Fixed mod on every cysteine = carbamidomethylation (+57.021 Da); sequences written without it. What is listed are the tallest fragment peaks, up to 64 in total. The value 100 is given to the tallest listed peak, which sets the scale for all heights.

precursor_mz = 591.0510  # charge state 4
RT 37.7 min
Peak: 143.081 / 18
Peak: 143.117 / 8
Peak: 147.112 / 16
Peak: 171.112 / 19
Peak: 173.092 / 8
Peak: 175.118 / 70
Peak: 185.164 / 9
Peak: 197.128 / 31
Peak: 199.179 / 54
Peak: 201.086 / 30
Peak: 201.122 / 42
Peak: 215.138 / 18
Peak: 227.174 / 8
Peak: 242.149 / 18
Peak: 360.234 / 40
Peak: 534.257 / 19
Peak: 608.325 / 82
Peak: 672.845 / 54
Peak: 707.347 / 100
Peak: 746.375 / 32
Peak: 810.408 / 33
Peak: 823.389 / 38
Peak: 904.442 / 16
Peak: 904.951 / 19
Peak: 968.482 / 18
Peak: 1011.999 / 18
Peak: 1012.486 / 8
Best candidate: AAVPSGASTGAFEAVELRDGDKGR (90%)
Molecular formula: C99H161N31O36 | Precursor error: +1.2 ppm | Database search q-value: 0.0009 | Neutral mass: 2360.175 Da | Stretches of unproven order: G6-A7, S8-T9, G10-A11, A14-D21, K22-G23
Fragment ions: y1 (175.118) | y3 (360.234) | y11++ (608.325) | y12++ (672.845) | y13++ (746.375) | y15++ (810.408) | y17++ (904.442) | y19++ (968.482) | y20++ (1011.999) | y21+++ (707.347) | b2 (143.081) | b3 (242.149) | int AV-CO (143.117) | int AV (171.112) | int EA-CO (173.092) | int VP (197.128) | int EA (201.086) | y17++ 13C (904.951)

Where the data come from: Sample conditions: organism: Homo sapiens; material: dental calculus (ancient). The protein sample was treated with trypsin for digestion. Measured on Q Exactive HF.